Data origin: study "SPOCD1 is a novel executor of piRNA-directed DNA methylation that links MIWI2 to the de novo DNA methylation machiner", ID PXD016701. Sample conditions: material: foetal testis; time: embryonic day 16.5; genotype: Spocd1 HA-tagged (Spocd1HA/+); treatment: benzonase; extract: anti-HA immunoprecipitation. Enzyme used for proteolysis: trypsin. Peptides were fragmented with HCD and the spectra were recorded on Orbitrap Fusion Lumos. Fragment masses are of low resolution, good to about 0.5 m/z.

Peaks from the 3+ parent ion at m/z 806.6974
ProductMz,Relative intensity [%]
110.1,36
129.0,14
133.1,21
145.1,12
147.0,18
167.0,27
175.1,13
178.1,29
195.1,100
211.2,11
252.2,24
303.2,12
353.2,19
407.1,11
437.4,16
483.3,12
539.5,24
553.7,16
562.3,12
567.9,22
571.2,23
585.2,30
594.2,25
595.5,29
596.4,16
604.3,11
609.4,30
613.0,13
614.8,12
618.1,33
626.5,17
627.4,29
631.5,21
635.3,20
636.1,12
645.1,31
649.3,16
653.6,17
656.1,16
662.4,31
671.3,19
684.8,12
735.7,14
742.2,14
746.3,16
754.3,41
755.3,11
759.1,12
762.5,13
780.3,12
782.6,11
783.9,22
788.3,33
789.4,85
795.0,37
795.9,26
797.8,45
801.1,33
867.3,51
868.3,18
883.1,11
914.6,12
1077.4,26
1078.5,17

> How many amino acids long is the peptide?
22 amino acid residues.

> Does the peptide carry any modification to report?
Yes, this peptide carries carbamidomethylation on C17.

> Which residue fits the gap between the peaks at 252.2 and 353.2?
Observed 101.0, residue mass 101.0, matched to threonine (T).

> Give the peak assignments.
{"175.1": "y1 +R", "594.2": "y5", "754.3": "y6 +C[Carbamidomethyl]", "867.3": "y7 +L", "1077.4": "y9 +PI", "195.1": "b2 +GH", "252.2": "b3 +G", "353.2": "b4 +T", "789.4": "b8", "585.2": "b11 2+ +ENH", "671.3": "b13 2+ +TA", "662.4": "b13-H2O 2+", "167.0": "a2", "110.1": "imm H", "755.3": "y6 isotope", "868.3": "y7 isotope", "1078.5": "y9 isotope"}

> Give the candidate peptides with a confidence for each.
1. GHGTGYESENHTAPILC[Carbamidomethyl]GAQYR: near certain, 99%

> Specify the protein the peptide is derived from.
Wilms tumor protein homolog (Wt1, A2A400), residues 249 to 270.

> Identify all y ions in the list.
y1, y5, y6, y7 and y9.

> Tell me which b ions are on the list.
b2, b3, b4, b8, b11 and b13.